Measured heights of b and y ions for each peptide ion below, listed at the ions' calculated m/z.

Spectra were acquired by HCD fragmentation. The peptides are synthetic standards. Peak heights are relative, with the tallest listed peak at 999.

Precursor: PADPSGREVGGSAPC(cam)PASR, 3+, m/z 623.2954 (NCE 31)
169.097 103 b(2)
175.119 10 y(1)
215.624 4 y(4)^2+
284.124 204 b(3)
344.166 121 y(6)^2+
379.684 12 y(7)^2+
381.177 4 b(4)
405.691 8 b(8)^2+
430.241 64 y(4)
455.225 16 b(9)^2+
483.736 8 b(10)^2+
512.246 7 b(11)^2+
555.762 34 b(12)^2+
590.271 23 y(5)
591.281 49 b(13)^2+
639.807 3 b(14)^2+
672.328 4 y(13)^2+
687.324 183 y(6)
700.839 14 y(14)^2+
719.823 4 b(15)^2+
744.355 38 y(15)^2+
758.361 15 y(7)
792.881 999 y(16)^2+
810.374 6 b(8)
845.393 6 y(8)
850.394 299 y(17)^2+
885.913 236 y(18)^2+
902.415 7 y(9)
909.442 6 b(9)
959.436 23 y(10)
966.464 5 b(10)
1023.485 5 b(11)
1058.505 8 y(11)
1110.517 11 b(12)
1181.555 33 b(13)
1187.547 5 y(12)

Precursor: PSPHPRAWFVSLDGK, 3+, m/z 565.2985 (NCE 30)
147.113 97 y(1)
185.092 261 b(2)
204.134 508 y(2)
319.161 95 y(3)
419.204 22 b(4)
432.245 17 y(4)
519.277 109 y(5)
538.775 27 b(9)^2+
588.309 23 b(10)^2+
618.346 55 y(6)
638.346 886 y(11)^2+
706.875 310 y(12)^2+
745.881 105 b(13)^2+
755.402 999 y(13)^2+
765.414 54 y(7)
798.918 336 y(14)^2+
1275.684 71 y(11)

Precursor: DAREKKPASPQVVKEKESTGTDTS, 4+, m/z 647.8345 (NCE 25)
106.050 276 y(1)
207.098 371 y(2)
364.706 433 b(6)^2+
448.751 47 b(8)^2+
472.215 89 b(4)
492.267 56 b(9)^2+
555.309 81 b(15)^3+
598.007 73 b(16)^3+
600.310 94 b(5)
604.823 141 b(11)^2+
620.978 253 y(18)^3+
654.357 222 b(12)^2+
670.032 80 b(18)^3+
703.715 65 b(19)^3+
703.891 172 b(13)^2+
706.374 50 y(20)^3+
722.722 85 b(20)^3+
728.405 239 b(6)
756.405 345 b(21)^3+
794.747 999 b(22)^3+
828.429 495 b(23)^3+
930.963 278 y(18)^2+

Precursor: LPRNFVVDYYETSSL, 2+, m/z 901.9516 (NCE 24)
132.102 64 y(1)
219.134 505 y(2)
306.166 219 y(3)
407.214 324 y(4)
536.256 218 y(5)
552.795 97 b(9)^2+
628.357 145 b(5)
634.327 90 b(10)^2+
698.848 524 b(11)^2+
699.320 320 y(6)
727.425 466 b(6)
749.372 516 b(12)^2+
792.888 127 b(13)^2+
826.493 811 b(7)
836.404 215 b(14)^2+
941.520 579 b(8)
1076.478 131 y(9)
1104.584 810 b(9)
1267.647 690 b(10)
1396.690 999 b(11)
1497.737 388 b(12)

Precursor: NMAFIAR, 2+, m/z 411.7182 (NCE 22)
175.119 23 y(1)
246.091 249 b(2)
246.156 72 y(2)
253.658 15 y(4)^2+
317.128 122 b(3)
354.697 31 y(6)^2+
359.240 124 y(3)
464.196 8 b(4)
506.309 460 y(4)
577.346 999 y(5)
708.386 41 y(6)

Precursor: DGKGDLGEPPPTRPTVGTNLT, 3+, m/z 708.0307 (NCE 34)
120.066 409 y(1)
173.056 79 b(2)
233.150 224 y(2)
301.151 118 b(3)
322.156 26 b(7)^2+
358.172 135 b(4)
386.677 38 b(8)^2+
435.204 71 b(9)^2+
473.199 275 b(5)
479.769 32 y(9)^2+
586.283 357 b(6)
627.346 141 y(12)^2+
643.305 174 b(7)
675.872 184 y(13)^2+
772.347 999 b(8)
809.415 72 b(16)^2+
837.926 37 b(17)^2+
869.400 64 b(9)
888.450 214 b(18)^2+
945.471 367 b(19)^2+
1156.632 104 y(11)
1253.685 68 y(12)

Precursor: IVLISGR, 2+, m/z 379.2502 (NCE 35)
175.119 121 y(1)
213.160 254 b(2)
216.632 2 y(4)^2+
232.140 32 y(2)
319.172 230 y(3)
326.244 15 b(3)
432.257 328 y(4)
545.341 999 y(5)
644.409 200 y(6)